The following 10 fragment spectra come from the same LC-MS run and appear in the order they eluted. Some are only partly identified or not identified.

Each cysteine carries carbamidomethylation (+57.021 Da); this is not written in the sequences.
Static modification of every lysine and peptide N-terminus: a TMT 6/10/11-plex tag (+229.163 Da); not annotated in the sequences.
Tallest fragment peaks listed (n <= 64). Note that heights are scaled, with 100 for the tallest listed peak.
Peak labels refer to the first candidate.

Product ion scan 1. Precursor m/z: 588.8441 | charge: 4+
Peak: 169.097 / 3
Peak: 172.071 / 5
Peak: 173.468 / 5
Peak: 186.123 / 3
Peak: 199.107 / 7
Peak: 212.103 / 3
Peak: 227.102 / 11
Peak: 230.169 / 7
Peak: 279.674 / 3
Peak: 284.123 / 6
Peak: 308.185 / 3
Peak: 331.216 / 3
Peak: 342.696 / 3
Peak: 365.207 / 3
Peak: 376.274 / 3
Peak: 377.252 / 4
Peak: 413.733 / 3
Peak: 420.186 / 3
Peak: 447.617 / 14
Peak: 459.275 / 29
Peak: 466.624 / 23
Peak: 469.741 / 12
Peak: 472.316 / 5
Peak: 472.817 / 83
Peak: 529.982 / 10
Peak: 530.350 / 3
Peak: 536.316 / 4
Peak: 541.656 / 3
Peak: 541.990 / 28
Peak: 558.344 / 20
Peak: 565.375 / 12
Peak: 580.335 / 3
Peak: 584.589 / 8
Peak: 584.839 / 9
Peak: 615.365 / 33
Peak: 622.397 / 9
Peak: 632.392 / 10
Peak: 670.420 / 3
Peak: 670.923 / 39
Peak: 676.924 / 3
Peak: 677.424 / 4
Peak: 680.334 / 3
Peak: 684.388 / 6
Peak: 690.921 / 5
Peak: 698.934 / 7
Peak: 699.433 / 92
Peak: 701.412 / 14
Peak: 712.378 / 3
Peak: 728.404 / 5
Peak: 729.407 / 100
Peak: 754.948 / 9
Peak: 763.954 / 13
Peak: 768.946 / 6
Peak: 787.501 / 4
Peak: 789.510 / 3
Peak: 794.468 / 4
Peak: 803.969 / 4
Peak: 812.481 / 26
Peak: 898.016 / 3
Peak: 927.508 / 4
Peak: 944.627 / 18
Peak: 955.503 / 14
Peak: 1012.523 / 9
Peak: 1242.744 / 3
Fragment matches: none
Rank 1: unidentified

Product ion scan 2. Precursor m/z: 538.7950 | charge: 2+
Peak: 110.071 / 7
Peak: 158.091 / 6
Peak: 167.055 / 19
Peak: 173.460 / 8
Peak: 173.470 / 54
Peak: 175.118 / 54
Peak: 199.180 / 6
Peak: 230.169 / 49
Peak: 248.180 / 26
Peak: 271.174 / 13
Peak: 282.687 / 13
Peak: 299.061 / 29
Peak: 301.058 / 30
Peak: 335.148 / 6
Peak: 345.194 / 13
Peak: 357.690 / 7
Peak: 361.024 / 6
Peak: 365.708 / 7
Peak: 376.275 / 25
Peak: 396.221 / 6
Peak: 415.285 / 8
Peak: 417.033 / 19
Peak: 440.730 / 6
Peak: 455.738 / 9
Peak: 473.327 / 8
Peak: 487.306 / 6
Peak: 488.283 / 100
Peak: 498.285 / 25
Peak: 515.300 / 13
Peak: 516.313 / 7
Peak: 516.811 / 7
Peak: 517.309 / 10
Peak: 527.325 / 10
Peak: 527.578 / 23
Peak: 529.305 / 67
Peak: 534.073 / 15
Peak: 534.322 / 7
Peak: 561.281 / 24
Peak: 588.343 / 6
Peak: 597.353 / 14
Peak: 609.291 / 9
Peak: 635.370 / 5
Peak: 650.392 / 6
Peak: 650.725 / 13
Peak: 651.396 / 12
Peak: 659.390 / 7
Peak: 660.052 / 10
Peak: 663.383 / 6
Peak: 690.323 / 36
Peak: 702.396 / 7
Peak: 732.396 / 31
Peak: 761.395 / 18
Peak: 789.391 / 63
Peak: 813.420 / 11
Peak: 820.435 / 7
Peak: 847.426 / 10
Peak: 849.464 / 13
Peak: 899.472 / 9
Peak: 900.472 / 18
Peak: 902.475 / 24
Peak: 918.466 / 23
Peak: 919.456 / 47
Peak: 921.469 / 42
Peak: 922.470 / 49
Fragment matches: none
Rank 1: unknown

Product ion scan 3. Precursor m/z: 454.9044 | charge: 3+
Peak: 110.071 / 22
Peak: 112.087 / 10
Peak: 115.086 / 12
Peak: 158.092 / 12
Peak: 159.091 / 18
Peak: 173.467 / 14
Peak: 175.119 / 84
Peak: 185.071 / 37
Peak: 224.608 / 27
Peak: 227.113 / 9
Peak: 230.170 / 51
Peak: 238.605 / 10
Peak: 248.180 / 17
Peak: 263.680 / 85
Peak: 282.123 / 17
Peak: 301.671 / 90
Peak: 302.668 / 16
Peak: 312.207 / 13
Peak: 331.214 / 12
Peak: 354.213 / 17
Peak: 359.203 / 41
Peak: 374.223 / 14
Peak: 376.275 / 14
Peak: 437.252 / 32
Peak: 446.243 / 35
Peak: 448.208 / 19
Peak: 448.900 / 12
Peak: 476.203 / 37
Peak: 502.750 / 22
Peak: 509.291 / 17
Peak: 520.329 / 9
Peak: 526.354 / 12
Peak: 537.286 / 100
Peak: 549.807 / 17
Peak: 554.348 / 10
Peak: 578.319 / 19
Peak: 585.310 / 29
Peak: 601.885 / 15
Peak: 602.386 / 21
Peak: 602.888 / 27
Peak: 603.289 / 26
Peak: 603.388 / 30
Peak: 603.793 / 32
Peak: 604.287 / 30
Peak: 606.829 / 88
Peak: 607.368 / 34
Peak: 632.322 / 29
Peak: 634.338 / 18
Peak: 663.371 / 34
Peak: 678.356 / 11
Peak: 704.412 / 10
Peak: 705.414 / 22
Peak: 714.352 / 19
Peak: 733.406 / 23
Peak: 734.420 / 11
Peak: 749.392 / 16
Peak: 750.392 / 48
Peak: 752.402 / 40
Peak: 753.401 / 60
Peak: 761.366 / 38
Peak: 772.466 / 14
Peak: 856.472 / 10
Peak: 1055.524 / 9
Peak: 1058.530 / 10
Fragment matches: 112.087: R-NH3 immonium; 158.092: y1-NH3; 159.091: W immonium; 175.119: y1; 230.170: tag ion; 301.671: y5(2+); 331.214: a1; 359.203: y3; 446.243: b2; 448.900: precursor-H2O(3+); 502.750: b6(2+); 585.310: y5-NH3; 632.322: b3; 714.352: y6-NH3; 761.366: b4
Rank 1: ESWESRPSR, tentative

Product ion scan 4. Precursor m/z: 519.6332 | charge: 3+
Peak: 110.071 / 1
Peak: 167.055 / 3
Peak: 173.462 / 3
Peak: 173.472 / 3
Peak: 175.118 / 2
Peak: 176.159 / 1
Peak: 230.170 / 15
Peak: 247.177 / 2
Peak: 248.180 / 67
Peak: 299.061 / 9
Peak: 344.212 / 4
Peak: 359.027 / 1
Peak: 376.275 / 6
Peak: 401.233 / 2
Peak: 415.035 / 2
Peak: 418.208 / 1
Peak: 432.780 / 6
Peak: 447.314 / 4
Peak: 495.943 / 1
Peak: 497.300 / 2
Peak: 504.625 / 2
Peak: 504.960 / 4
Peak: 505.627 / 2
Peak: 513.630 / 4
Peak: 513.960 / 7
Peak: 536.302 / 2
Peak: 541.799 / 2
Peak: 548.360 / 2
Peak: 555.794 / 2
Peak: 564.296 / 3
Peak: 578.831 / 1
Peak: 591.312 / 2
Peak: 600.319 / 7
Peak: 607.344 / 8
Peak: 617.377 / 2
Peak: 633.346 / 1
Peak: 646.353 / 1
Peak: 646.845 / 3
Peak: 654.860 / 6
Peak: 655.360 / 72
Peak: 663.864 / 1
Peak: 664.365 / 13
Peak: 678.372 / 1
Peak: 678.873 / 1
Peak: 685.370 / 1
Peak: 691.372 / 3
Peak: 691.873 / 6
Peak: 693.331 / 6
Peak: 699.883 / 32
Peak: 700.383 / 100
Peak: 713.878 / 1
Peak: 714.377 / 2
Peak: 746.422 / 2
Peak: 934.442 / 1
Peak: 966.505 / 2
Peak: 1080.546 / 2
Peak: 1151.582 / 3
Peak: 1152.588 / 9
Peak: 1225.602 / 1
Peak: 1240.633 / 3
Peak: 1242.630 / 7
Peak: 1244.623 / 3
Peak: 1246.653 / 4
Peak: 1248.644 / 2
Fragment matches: none
Rank 1: no confident match

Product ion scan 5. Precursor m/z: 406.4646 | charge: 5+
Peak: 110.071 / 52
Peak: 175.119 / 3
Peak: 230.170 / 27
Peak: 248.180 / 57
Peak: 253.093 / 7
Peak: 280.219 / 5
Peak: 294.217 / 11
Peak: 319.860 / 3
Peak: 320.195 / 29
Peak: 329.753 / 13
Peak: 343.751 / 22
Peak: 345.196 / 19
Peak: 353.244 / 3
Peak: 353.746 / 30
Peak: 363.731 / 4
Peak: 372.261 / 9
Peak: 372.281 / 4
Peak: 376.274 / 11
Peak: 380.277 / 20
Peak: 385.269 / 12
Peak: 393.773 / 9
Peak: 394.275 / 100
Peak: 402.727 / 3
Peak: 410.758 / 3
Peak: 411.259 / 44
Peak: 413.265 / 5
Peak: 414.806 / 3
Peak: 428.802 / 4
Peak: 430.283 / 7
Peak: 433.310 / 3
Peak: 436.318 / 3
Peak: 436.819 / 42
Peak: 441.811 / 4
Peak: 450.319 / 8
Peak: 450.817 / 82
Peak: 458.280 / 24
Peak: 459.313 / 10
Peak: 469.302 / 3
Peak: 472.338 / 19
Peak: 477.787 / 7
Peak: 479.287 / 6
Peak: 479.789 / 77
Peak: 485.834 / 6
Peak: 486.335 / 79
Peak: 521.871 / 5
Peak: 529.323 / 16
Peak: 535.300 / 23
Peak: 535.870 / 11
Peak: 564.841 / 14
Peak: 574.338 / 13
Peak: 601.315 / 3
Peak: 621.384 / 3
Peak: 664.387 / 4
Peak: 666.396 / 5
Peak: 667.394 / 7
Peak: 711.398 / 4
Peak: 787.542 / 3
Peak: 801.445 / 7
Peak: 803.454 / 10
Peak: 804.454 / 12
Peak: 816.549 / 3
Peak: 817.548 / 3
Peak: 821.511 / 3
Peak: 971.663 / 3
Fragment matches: none
Rank 1: unknown

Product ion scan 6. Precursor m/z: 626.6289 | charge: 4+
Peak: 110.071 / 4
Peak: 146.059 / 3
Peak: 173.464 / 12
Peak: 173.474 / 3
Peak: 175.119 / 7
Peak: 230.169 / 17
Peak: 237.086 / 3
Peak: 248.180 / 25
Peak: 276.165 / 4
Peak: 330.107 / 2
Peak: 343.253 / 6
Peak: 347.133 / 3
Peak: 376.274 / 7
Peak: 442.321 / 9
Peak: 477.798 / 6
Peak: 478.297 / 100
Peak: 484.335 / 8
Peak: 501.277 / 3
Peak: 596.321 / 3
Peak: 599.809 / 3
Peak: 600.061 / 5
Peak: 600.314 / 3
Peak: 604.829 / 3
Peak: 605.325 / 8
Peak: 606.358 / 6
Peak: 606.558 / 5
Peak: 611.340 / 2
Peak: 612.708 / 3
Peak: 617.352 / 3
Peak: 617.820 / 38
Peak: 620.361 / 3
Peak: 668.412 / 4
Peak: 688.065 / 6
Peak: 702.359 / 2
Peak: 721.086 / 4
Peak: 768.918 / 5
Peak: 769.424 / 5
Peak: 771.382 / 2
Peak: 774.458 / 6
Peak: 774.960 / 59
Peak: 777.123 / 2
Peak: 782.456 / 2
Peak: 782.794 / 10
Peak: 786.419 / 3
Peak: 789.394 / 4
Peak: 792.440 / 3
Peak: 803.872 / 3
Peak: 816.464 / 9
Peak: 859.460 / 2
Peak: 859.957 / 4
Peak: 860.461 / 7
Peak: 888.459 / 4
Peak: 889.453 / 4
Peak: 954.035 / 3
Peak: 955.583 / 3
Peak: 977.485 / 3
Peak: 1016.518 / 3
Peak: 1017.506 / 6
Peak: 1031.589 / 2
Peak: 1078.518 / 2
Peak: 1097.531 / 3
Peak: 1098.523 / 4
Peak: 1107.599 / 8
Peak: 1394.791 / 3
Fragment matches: 175.119: y1; 230.169: tag ion; 343.253: b1; 442.321: b2; 478.297: y7(2+); 484.335: b5(2+); 501.277: y5; 668.412: b13(3+); 688.065: y16(3+); 721.086: y17(3+); 768.918: y13(2+); 769.424: y13(2+) M+1; 774.960: b11(2+); 955.583: y7; 1031.589: y16(2+)
Rank 1: LVPAKPGQSPDPKPTAGR, fair

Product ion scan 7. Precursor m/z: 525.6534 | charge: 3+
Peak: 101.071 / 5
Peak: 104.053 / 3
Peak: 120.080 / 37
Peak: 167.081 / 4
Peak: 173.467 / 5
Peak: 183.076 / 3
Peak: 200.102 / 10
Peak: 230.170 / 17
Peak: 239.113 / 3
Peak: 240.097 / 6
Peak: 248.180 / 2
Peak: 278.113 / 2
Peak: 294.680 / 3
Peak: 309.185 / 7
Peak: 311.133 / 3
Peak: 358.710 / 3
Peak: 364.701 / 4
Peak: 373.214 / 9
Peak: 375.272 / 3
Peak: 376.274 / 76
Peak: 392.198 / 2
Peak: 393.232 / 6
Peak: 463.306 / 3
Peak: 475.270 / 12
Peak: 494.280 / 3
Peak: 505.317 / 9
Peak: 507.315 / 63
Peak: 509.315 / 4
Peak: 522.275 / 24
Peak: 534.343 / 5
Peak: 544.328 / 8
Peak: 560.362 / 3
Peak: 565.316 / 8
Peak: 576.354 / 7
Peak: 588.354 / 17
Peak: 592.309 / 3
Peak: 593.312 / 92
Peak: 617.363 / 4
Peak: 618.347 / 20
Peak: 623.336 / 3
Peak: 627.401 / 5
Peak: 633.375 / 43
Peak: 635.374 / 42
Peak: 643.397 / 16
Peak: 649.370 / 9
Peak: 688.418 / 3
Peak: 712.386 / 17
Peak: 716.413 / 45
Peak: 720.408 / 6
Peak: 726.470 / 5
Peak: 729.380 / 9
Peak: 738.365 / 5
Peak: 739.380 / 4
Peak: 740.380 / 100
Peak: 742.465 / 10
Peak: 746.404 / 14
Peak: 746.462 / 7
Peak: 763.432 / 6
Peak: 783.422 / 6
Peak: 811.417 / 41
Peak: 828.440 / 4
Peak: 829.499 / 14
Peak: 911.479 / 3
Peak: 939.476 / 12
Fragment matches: 120.080: F immonium; 230.170: tag ion; 376.274: y1; 576.354: y3; 633.375: y4; 688.418: a4; 716.413: b4; 746.462: y5; 829.499: b5
Rank 1: IFEPILGEAK, tentative
Probable co-eluting peptide: YEAFAQQMK (3+), giving 507.315: y2; 522.275: b2; 593.312: b3; 635.374: y3; 740.380: b4; 763.432: y4; 811.417: b5; 939.476: b6

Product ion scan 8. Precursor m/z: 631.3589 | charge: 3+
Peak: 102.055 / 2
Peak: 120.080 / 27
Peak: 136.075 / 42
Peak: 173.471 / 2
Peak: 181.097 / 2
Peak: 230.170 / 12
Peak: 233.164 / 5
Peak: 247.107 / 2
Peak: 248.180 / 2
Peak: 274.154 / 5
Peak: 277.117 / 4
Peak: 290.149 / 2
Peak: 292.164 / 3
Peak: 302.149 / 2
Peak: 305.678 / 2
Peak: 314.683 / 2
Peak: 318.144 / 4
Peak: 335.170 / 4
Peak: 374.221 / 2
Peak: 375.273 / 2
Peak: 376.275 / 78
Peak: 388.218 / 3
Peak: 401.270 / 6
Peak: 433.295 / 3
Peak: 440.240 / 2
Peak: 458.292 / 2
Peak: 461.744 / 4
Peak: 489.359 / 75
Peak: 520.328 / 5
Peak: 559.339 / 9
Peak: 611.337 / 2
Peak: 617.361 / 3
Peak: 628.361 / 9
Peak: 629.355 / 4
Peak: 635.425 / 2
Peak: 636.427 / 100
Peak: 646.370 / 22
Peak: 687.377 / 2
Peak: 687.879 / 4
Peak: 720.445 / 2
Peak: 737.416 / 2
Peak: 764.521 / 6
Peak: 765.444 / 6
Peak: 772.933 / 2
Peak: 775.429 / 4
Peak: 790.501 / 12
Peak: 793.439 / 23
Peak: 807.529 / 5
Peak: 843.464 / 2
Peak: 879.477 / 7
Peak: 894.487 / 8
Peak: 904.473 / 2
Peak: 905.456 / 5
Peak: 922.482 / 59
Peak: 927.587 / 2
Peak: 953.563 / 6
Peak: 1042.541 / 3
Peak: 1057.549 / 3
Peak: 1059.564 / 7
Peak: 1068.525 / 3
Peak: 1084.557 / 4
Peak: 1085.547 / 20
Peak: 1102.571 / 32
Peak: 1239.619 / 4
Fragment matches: none
Rank 1: unknown

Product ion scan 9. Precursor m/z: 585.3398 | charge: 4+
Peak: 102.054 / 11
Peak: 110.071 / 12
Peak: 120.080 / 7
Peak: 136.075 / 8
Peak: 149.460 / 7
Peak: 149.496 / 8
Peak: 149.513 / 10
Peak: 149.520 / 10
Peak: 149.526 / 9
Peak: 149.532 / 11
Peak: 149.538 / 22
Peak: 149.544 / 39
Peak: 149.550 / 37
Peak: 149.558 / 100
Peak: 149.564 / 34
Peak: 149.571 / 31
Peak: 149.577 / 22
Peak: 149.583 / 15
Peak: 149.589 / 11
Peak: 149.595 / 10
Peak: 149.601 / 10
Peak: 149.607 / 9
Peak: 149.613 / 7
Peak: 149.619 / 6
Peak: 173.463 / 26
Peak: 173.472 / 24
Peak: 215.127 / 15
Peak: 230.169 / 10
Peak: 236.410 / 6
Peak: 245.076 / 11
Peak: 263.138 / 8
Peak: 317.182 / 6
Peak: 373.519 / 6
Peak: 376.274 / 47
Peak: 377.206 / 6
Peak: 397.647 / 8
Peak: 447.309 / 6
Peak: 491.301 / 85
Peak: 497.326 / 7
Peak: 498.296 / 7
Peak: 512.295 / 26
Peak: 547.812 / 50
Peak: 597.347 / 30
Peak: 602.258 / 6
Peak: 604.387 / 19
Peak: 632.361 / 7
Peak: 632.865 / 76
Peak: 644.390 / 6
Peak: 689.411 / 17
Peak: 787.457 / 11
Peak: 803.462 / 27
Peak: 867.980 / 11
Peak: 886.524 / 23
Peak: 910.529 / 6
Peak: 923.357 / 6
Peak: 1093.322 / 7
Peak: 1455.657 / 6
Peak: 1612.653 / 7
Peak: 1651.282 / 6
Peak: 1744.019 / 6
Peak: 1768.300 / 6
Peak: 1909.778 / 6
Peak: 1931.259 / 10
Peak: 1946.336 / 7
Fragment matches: 102.054: E immonium; 110.071: H immonium; 230.169: tag ion; 376.274: y1; 491.301: y2; 512.295: b7(2+); 547.812: b8(2+); 597.347: b9(2+); 604.387: y3; 632.361: y15(3+); 632.865: b10(2+); 689.411: b11(2+); 787.457: b5; 803.462: b13(2+); 867.980: b14(2+); 886.524: b6
Rank 1: VDVMIVHAVALLDELDK, firm

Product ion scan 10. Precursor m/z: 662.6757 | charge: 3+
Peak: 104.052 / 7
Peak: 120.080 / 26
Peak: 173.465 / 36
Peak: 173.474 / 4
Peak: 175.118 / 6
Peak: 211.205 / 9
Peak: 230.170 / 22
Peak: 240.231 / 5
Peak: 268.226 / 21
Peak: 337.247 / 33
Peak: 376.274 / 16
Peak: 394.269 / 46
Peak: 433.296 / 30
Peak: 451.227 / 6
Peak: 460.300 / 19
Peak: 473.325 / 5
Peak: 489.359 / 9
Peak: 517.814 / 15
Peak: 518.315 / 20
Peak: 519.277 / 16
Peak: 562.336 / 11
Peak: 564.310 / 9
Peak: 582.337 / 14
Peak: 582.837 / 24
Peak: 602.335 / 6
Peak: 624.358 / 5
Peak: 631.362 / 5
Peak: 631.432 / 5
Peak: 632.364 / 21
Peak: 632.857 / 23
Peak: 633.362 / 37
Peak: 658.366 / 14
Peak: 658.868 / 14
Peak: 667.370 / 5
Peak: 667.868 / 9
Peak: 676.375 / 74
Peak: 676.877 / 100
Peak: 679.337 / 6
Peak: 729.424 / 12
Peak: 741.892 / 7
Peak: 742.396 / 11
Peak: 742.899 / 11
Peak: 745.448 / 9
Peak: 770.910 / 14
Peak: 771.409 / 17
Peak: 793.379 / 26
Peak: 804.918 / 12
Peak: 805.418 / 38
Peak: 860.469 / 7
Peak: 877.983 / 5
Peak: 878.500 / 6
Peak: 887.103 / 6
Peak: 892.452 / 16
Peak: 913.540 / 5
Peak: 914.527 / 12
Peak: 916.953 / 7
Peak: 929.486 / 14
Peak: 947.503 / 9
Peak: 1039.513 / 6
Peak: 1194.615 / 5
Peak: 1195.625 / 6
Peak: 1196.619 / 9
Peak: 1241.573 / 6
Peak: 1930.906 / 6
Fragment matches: 104.052: M immonium; 230.170: tag ion; 376.274: y1; 433.296: y2; 460.300: y4(2+); 517.814: y5(2+); 562.336: y3; 582.337: y6(2+); 602.335: internal EDK; 632.857: y7(2+); 667.370: y8-H2O(2+); 676.375: y8(2+); 676.877: y8(2+) M+1; 741.892: y9(2+); 742.396: y9(2+) M+1; 742.899: y9(2+) M+2
Rank 1: GCGMSTEDKEGK, firm

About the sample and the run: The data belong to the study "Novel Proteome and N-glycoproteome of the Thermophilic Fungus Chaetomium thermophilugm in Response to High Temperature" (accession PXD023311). Species sampled: Thermochaetoides thermophila. The study asks how the thermophilic fungus Chaetomium thermophilum adapts to high temperature. Mycelia grown for 3 days at the minimum, optimum and maximum growth temperatures (30, 50 and 55 °C) were compared by TMT-labelled quantitative proteomics and HILIC-enriched N-glycoproteomics. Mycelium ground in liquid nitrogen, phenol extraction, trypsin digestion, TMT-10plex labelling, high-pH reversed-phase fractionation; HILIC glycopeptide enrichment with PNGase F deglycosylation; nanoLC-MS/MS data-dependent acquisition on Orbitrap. Experimental condition: strain: CGMCC 3.17990; material: mycelium; medium: CCM medium; time: 3 days growth; temperature: 30, 50 and 55 °C mixed in one TMT set; fraction: 11. Proteins were cut into peptides with trypsin. Spectra were recorded on Q Exactive Plus using HCD fragmentation.